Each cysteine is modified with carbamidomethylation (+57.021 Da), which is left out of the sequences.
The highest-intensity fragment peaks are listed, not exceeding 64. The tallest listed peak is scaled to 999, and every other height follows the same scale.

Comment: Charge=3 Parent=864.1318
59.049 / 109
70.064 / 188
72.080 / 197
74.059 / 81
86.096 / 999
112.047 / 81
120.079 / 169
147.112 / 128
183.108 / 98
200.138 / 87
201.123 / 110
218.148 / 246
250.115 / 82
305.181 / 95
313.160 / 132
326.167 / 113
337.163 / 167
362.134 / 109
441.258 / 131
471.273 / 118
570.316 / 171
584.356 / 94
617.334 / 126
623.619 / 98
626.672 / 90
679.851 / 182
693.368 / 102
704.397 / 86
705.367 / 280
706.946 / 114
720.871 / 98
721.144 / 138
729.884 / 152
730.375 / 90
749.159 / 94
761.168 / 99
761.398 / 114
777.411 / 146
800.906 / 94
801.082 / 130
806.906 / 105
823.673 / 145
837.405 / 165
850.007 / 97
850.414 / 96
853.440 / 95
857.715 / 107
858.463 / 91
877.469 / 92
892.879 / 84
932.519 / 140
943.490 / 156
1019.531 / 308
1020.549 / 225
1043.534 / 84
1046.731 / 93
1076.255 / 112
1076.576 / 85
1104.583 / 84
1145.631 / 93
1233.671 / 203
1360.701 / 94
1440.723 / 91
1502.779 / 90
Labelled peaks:
y1^2+: 74.059
immonium L/I: 86.096
y1: 147.112
y2-18: 200.138
y2-17: 201.123
y2: 218.148
y3: 305.181
b3: 471.273
b11-18^2+: 570.316
b4: 584.356
y12^2+: 617.334
y7: 705.367
b14-18^2+: 720.871
b14^2+: 729.884
b15-18^2+: 777.411
p-17^3+: 858.463
y9: 932.519
b18^2+: 943.490
y10: 1019.531
y12: 1233.671
b14-18: 1440.723
y15-18: 1502.779
Match: K[Carbamyl]WLLGGTSALSEATISNLADTLSAK
Estimated confidence: 35%
Other possibilities: -
Neutral mass: 2589.374 Da

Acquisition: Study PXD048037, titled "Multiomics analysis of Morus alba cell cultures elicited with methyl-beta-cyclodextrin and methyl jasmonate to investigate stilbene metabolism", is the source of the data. The sample is from Morus alba. The digesting enzyme was trypsin. Fragmentation: CID; instrument: 6550 iFunnel Q-TOF LC/MS.